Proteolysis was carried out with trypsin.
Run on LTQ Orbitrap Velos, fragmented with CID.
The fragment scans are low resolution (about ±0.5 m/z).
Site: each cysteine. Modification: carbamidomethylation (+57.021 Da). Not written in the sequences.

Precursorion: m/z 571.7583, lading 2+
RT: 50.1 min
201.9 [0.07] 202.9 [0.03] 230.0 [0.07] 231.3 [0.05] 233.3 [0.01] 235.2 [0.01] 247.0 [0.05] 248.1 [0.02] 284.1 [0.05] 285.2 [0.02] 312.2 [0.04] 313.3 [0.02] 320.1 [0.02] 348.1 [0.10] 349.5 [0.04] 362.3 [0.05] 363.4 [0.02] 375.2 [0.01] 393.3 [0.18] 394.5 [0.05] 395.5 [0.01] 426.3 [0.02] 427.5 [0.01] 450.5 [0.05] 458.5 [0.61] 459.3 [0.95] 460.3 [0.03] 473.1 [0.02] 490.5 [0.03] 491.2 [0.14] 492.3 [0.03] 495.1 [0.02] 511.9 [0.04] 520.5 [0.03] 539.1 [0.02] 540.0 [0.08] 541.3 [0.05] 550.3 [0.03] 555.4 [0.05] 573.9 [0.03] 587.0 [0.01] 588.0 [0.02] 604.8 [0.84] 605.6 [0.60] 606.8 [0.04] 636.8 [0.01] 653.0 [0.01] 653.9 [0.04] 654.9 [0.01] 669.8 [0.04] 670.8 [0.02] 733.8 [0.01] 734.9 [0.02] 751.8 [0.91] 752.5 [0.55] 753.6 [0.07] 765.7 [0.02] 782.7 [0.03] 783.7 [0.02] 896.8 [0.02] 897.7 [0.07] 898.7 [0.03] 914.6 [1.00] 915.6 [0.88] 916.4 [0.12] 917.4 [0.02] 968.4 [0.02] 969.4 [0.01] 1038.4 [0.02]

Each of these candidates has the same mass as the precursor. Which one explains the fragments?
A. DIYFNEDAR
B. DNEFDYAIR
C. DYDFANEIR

Best fit: A
The number of matched b and y ions is 8 for A, 3 for B and 4 for C.

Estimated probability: 95%
Peaks accounted for: 490.5 y4 | 751.8 y6 | 782.7 b6 | 783.7 b6 isotope | 914.6 y7